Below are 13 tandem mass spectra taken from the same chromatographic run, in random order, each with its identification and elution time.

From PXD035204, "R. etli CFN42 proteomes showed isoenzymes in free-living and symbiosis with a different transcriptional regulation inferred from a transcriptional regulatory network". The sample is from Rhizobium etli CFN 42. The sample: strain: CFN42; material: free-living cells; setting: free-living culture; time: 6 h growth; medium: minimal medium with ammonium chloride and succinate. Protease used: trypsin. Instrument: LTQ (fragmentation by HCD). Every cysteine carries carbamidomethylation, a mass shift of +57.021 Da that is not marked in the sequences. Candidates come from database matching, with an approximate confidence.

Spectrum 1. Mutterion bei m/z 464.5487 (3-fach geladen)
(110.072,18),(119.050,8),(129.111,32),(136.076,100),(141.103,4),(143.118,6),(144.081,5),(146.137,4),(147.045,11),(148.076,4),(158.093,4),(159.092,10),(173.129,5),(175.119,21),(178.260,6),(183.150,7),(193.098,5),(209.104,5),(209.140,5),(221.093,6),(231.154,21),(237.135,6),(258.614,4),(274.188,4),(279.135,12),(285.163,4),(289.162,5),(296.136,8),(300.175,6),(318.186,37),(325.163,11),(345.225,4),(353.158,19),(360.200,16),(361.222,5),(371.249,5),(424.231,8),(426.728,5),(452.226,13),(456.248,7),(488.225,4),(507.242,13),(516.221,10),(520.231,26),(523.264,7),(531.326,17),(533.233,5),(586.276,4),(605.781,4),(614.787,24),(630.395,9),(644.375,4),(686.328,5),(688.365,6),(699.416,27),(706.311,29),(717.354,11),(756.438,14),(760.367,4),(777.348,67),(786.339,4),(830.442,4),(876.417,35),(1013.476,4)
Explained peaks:
110.07 → immonium H
136.08 → immonium Y
158.09 → y(1)-NH3
159.09 → immonium W
175.12 → y(1)
193.10 → a(2)
209.10 → int AH
209.14 → int HV-CO
221.09 → b(2)
237.14 → int HV
258.61 → b(5)²⁺
289.16 → y(2)
296.14 → int SAH
353.16 → int GSAH
360.20 → y(3)
488.23 → a(5)
507.24 → y(8)²⁺
516.22 → b(5)
520.23 → y(4)
586.28 → y(10)²⁺
605.78 → y(11)-H2O²⁺
614.79 → y(11)²⁺
686.33 → b(7)
706.31 → y(5)
777.35 → y(6)
876.42 → y(7)
1013.48 → y(8)
Likeliest peptide: YGSAHVAWCANR (high)
Eluted at 52.0 min

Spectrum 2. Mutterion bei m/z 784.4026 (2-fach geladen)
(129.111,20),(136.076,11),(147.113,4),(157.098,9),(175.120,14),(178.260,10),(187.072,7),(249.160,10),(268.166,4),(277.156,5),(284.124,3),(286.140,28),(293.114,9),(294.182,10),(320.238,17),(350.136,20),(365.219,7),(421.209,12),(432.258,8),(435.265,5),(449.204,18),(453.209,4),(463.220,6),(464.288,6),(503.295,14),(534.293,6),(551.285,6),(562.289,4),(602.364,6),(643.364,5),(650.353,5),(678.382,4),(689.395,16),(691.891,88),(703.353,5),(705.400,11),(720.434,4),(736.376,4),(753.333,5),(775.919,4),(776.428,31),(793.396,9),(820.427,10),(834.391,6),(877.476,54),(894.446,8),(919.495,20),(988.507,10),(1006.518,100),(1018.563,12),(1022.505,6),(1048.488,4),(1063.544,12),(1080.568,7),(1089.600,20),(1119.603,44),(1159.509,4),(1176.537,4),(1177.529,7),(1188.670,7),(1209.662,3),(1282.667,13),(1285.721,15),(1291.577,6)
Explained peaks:
136.08 → immonium Y
157.10 → b(2)
175.12 → y(1)
187.07 → int GE
249.16 → int YI-CO
277.16 → int YI
286.14 → b(3)
293.11 → int EY
350.14 → int GEY
421.21 → a(4)
432.26 → y(4)
449.20 → b(4)
463.22 → int GEYI
503.30 → y(5)
534.29 → a(5)
562.29 → b(5)
602.36 → y(6)
689.40 → y(7)
776.43 → y(8)
877.48 → y(9)
988.51 → y(10)-H2O
1006.52 → y(10)
1119.60 → y(11)
1282.67 → y(12)
Likeliest peptide: VGEYIETSSVAGTVR (high)
Probable co-eluting peptide: M[Oxidation]MNEDVMHLYDR [z=2] - y(3) 453.21, y(5) 703.35, y(6) 834.39, y(8) 1048.49, y(9) 1177.53, y(10) 1291.58
Eluted at 93.7 min

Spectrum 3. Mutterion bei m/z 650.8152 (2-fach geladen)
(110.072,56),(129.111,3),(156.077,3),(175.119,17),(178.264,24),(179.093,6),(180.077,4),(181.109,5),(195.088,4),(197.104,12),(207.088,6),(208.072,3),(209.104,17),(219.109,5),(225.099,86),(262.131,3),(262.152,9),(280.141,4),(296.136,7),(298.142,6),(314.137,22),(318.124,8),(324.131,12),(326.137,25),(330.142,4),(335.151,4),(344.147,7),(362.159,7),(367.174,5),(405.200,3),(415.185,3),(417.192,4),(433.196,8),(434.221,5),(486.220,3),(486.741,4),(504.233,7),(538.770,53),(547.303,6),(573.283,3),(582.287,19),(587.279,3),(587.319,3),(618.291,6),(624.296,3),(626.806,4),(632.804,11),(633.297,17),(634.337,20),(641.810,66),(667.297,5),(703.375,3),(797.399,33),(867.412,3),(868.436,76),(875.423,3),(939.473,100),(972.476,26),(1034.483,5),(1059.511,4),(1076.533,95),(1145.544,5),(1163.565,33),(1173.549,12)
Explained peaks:
110.07 → immonium H
175.12 → y(1)
181.11 → int HA-CO
197.10 → a(2)
207.09 → b(2)-H2O
209.10 → int HA
225.10 → b(2)
280.14 → int HAA
296.14 → int SHA
318.12 → y(2)-NH3
335.15 → y(2)
344.15 → b(3)-H2O
362.16 → b(3)
367.17 → int SHAA
405.20 → a(4)
415.19 → b(4)-H2O
417.19 → y(3)-NH3
433.20 → b(4)
434.22 → y(3)
486.22 → b(5)-H2O
504.23 → b(5)
538.77 → y(9)²⁺
547.30 → y(4)
573.28 → y(10)-H2O²⁺
582.29 → y(10)²⁺
634.34 → y(5)
641.81 → prec-H2O²⁺
667.30 → b(6)
797.40 → y(6)
867.41 → b(8)
868.44 → y(7)
939.47 → y(8)
1059.51 → y(9)-NH3
1076.53 → y(9)
1145.54 → y(10)-H2O
1163.57 → y(10)
Likeliest peptide: HSHAAYSIVCR (high)
Eluted at 37.9 min

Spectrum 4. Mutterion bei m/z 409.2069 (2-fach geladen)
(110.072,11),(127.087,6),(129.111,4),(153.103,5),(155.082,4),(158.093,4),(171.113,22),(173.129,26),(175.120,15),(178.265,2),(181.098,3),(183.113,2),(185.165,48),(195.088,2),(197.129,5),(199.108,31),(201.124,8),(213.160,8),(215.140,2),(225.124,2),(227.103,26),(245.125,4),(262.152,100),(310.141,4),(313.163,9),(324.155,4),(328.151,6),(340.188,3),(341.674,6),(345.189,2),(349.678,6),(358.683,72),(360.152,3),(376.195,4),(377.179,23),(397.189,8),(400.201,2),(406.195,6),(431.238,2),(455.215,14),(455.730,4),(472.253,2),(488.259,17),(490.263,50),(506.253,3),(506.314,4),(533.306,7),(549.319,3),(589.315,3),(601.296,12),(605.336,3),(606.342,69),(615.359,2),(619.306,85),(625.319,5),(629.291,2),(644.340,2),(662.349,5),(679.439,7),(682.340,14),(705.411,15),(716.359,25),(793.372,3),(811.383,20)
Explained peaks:
158.09 → y(1)-NH3
171.11 → a(2)
175.12 → y(1)
181.10 → b(2)-H2O
199.11 → b(2)
227.10 → int PE
245.13 → y(2)-NH3
262.15 → y(2)
310.14 → b(3)-H2O
328.15 → b(3)
340.19 → int PEI
349.68 → y(6)-H2O²⁺
358.68 → y(6)²⁺
360.15 → y(3)-NH3
377.18 → y(3)
400.20 → prec-H2O²⁺
455.22 → int PEID
472.25 → y(4)-H2O
490.26 → y(4)
601.30 → y(5)-H2O
619.31 → y(5)
716.36 → y(6)
Likeliest peptide: TPEIDSR (high)
Probable co-eluting peptide: LVTVEGHGNAAR [z=3] - b(2) 213.16, y(4) 431.24, y(5) 488.26, y(6) 625.32, y(7) 682.34, y(8) 811.38
Eluted at 34.0 min

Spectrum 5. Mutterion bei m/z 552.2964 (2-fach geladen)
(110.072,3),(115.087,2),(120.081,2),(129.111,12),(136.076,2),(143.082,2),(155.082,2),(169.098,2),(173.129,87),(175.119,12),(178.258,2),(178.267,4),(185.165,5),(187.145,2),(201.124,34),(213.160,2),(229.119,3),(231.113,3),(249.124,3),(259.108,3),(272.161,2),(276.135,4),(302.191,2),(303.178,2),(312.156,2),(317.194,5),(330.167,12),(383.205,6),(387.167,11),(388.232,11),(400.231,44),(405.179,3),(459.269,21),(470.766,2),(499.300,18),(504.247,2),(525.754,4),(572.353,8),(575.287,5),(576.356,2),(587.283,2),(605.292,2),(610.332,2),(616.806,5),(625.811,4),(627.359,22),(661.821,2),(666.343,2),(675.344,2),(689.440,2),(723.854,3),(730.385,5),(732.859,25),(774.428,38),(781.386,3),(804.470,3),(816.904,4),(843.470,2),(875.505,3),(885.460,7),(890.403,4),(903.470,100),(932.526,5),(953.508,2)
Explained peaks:
120.08 → immonium F
173.13 → a(2)
175.12 → y(1)
201.12 → b(2)
229.12 → int VE
276.14 → int FQ
303.18 → y(2)
312.16 → b(3)-H2O
330.17 → b(3)
383.21 → y(3)-NH3
387.17 → int EFQ-H2O
400.23 → y(3)
405.18 → int EFQ
499.30 → y(4)
504.25 → int VEFQ
587.28 → b(5)-H2O
605.29 → b(5)
610.33 → y(5)-NH3
627.36 → y(5)
774.43 → y(6)
885.46 → y(7)-H2O
903.47 → y(7)
Likeliest peptide: TVEFQVPQR (high)
Probable co-eluting peptide: AALEENRHEVTVDPAIAAAAR [z=4] - b(2) 143.08, y(3) 317.19, y(4) 388.23, y(5) 459.27, y(6) 572.35
Eluted at 81.8 min

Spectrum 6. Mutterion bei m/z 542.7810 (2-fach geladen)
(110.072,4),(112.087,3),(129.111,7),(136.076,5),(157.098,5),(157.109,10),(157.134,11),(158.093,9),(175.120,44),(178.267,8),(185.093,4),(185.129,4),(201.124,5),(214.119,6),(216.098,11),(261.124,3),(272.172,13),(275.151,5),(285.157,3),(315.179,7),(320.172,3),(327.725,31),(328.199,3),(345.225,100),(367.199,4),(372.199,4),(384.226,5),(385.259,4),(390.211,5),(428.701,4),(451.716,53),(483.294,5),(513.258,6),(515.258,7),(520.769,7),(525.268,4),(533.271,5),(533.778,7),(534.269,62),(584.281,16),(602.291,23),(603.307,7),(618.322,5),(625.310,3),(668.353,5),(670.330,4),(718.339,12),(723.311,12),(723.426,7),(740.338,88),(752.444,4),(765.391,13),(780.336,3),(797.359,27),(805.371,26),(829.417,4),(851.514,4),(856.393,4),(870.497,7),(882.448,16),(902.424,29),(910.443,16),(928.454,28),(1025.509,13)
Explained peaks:
112.09 → immonium R-NH3
136.08 → immonium Y
157.11 → y(1)-H2O
158.09 → y(1)-NH3
175.12 → y(1)
320.17 → b(2)
328.20 → y(3)-NH3
345.23 → y(3)
533.78 → prec-H2O²⁺
534.27 → prec-NH3²⁺
618.32 → y(6)
625.31 → b(5)
723.31 → b(6)-NH3
740.34 → b(6)
765.39 → y(7)
780.34 → b(7)-NH3
797.36 → b(7)
882.45 → a(8)
910.44 → b(8)
928.45 → y(8)
Likeliest peptide: RYFGTDGIR (high)
Eluted at 55.1 min

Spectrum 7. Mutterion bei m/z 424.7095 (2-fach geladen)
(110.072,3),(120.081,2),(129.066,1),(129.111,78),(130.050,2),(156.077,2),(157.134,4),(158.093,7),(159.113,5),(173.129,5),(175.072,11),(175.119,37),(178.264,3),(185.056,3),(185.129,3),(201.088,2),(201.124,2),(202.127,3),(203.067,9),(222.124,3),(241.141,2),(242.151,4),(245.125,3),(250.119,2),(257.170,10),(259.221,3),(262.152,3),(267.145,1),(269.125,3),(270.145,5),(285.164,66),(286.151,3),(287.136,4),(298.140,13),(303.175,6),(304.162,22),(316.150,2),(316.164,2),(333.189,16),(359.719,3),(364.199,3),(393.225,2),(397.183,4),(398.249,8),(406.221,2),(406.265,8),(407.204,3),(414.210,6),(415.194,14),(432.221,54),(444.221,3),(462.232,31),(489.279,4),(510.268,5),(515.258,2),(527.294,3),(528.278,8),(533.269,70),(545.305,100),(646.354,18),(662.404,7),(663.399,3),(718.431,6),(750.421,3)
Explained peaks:
158.09 → y(1)-NH3
175.07 → a(2)
175.12 → y(1)
185.06 → b(2)-H2O
203.07 → b(2)
245.13 → y(2)-NH3
262.15 → y(2)
298.14 → b(3)-H2O
316.15 → b(3)
316.16 → y(3)-NH3
333.19 → y(3)
444.22 → y(4)-H2O
462.23 → y(4)
515.26 → y(5)-H2O
533.27 → y(5)
646.35 → y(6)
Likeliest peptide: DSLAEASR (high)
Eluted at 33.5 min

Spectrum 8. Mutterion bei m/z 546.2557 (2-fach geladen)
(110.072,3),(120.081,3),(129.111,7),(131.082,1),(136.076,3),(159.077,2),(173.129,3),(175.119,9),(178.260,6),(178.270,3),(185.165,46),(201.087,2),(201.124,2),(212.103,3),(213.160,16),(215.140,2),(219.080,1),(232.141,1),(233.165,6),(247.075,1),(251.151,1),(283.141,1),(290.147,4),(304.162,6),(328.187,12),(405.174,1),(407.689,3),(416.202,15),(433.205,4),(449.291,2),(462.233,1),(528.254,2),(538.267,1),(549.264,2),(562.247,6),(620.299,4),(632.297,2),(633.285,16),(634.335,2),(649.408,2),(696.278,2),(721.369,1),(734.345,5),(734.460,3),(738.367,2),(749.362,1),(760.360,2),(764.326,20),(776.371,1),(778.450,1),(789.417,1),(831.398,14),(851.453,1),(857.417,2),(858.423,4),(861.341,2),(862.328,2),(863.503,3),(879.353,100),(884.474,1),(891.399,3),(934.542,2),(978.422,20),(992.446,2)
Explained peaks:
175.12 → y(1)
185.17 → a(2)
201.09 → int AE
213.16 → b(2)
219.08 → int DM-CO
247.08 → int DM
304.16 → y(2)
328.19 → b(3)
433.21 → y(3)
562.25 → y(4)
633.29 → y(5)
764.33 → y(6)
861.34 → y(7)-H2O
862.33 → y(7)-NH3
879.35 → y(7)
978.42 → y(8)
Likeliest peptide: IVDMAEEER (high)
Eluted at 53.5 min

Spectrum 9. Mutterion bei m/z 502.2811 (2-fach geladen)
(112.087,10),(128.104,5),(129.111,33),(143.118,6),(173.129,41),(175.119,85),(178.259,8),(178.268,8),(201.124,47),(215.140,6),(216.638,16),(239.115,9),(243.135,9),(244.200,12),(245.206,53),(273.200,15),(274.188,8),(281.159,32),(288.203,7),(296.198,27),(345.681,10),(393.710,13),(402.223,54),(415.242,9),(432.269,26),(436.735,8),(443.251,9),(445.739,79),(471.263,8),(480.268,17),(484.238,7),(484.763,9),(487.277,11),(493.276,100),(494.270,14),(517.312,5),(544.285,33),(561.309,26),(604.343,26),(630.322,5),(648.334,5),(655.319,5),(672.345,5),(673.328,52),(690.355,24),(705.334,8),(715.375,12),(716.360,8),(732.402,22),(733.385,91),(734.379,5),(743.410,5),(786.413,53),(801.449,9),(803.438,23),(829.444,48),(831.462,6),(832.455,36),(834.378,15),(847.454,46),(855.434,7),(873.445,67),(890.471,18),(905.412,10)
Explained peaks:
112.09 → immonium R-NH3
173.13 → a(2)
175.12 → y(1)
201.12 → b(2)
215.14 → int LE-CO
243.14 → int LE
281.16 → y(4)²⁺
296.20 → b(3)-H2O
345.68 → y(5)²⁺
393.71 → y(6)-NH3²⁺
402.22 → y(6)²⁺
415.24 → y(3)-NH3
432.27 → y(3)
436.74 → y(7)-H2O²⁺
443.25 → b(4)
445.74 → y(7)²⁺
493.28 → prec-H2O²⁺
544.29 → y(4)-NH3
561.31 → y(4)
672.35 → y(5)-H2O
690.36 → y(5)
786.41 → y(6)-NH3
801.45 → a(7)
803.44 → y(6)
829.44 → b(7)
873.45 → y(7)-NH3
890.47 → y(7)
Likeliest peptide: LSLEETRR (high)
Eluted at 39.2 min

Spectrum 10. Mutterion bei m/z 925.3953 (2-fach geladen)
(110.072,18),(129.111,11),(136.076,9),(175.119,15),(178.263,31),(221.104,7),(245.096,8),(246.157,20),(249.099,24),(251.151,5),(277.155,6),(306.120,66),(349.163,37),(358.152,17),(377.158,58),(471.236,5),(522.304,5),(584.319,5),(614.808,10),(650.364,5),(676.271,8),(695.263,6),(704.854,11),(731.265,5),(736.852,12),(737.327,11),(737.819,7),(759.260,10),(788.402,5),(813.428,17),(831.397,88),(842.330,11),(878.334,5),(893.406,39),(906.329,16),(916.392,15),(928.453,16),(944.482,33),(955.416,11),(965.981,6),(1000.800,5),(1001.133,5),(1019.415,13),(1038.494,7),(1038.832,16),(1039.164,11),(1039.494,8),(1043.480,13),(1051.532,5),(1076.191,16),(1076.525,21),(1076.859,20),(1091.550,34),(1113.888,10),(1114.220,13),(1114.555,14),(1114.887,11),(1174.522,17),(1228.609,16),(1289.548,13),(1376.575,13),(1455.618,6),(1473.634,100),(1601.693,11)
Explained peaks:
110.07 → immonium H
136.08 → immonium Y
175.12 → y(1)
221.10 → a(2)
249.10 → b(2)
306.12 → b(3)
349.16 → a(4)
377.16 → b(4)
522.30 → y(4)
650.36 → y(5)
676.27 → b(7)
737.33 → y(12)²⁺
813.43 → y(6)
916.39 → prec-H2O²⁺
928.45 → y(7)
1043.48 → y(8)
1174.52 → y(9)
1289.55 → y(10)
1376.58 → y(11)
1455.62 → y(12)-H2O
1473.63 → y(12)
1601.69 → y(14)
Likeliest peptide: [Gln->pyro-Glu]-QHGAPSDMDDYQSFLR (high)
Eluted at 132.9 min

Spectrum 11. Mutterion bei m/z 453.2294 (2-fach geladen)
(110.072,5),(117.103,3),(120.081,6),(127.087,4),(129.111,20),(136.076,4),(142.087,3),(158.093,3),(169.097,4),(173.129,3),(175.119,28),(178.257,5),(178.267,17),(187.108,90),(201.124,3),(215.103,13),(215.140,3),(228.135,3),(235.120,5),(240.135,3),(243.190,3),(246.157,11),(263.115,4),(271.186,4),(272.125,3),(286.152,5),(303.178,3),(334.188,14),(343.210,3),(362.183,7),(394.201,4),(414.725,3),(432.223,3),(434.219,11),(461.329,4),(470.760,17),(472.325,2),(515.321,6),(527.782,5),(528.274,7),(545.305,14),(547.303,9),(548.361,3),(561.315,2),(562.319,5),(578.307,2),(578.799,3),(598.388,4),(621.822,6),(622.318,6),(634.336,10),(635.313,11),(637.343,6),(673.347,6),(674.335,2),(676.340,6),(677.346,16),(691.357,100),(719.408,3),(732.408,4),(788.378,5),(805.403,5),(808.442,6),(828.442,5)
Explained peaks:
158.09 → y(1)-NH3
173.13 → int SL-CO
175.12 → y(1)
187.11 → a(2)
201.12 → int SL
215.10 → b(2)
272.13 → b(3)
286.15 → y(2)-NH3
303.18 → y(2)
434.22 → y(3)
547.30 → y(4)
634.34 → y(5)
673.35 → y(6)-H2O
674.34 → y(6)-NH3
691.36 → y(6)
Likeliest peptide: DVGSLMQR (high)
Eluted at 71.3 min

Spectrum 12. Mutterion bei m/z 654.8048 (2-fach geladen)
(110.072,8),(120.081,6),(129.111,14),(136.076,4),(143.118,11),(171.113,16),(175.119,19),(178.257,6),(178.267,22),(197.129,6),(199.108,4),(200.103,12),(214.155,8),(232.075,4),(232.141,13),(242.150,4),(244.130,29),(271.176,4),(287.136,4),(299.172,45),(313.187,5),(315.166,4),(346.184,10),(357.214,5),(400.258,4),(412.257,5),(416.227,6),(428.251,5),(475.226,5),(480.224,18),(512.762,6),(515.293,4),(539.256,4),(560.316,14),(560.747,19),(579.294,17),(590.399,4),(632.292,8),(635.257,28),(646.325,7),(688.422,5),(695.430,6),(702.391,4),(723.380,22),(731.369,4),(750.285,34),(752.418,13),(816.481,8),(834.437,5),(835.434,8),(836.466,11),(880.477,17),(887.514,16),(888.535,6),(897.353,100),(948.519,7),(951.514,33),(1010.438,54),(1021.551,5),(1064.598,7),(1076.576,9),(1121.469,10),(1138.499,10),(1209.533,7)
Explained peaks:
120.08 → immonium F
143.12 → a(2)
171.11 → b(2)
175.12 → y(1)
200.10 → int AQ
214.16 → int QI-CO
242.15 → int QI
271.18 → a(3)
299.17 → b(3)
313.19 → int AQI
346.18 → y(3)
412.26 → b(4)
475.23 → y(4)
560.75 → y(9)-H2O²⁺
635.26 → y(5)
750.29 → y(6)
897.35 → y(7)
1010.44 → y(8)
1121.47 → y(9)-NH3
1138.50 → y(9)
1209.53 → y(10)
Likeliest peptide: VAQIFDCEGNR (high)
Eluted at 73.5 min

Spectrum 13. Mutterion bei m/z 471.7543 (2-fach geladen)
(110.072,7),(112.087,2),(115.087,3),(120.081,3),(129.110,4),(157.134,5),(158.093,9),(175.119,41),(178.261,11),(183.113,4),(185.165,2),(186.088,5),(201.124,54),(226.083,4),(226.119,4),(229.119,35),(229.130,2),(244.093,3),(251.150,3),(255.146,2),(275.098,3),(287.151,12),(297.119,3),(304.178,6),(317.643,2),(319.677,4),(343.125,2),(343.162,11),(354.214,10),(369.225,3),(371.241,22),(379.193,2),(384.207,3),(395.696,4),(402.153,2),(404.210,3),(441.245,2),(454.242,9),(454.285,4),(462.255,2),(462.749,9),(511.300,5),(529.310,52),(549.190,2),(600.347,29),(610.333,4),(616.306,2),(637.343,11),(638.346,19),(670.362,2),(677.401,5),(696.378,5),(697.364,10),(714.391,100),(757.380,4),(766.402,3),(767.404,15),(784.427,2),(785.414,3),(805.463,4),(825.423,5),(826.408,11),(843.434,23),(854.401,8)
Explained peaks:
112.09 → immonium R-NH3
158.09 → y(1)-NH3
175.12 → y(1)
186.09 → int NA
201.12 → a(2)
226.08 → int EN-H2O
229.12 → b(2)
244.09 → int EN
343.16 → b(3)
354.21 → y(3)-NH3
371.24 → y(3)
462.75 → prec-H2O²⁺
511.30 → y(5)-H2O
529.31 → y(5)
600.35 → y(6)
696.38 → y(7)-H2O
697.36 → y(7)-NH3
714.39 → y(7)
825.42 → y(8)-H2O
826.41 → y(8)-NH3
843.43 → y(8)
Likeliest peptide: VENAGTPVR (high)
Eluted at 31.6 min